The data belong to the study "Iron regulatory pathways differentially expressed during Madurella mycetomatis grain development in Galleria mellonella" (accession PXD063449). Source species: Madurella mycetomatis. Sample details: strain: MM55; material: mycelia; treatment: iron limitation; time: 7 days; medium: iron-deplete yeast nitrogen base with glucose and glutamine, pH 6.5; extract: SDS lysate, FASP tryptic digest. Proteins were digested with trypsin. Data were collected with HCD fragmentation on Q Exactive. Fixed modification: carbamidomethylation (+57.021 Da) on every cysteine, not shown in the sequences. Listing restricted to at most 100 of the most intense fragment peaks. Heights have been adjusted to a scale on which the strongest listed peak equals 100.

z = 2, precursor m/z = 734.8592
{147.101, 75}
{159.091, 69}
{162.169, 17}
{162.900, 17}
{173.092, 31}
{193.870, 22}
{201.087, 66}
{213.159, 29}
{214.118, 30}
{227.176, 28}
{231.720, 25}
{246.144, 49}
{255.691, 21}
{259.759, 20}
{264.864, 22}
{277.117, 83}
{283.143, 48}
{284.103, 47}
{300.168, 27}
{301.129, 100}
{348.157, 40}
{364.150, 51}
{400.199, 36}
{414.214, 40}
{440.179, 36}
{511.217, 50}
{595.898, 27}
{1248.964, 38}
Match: AEYFEAIWNVIN - leaning, 70%
Fragment assignments:
y(2): 246.144
b(2): 201.087
b(3): 364.150
b(4): 511.217
a(2): 173.092
internal FEA: 348.157
internal WNV: 400.199
internal IWN: 414.214
internal EYF: 440.179
immonium W: 159.091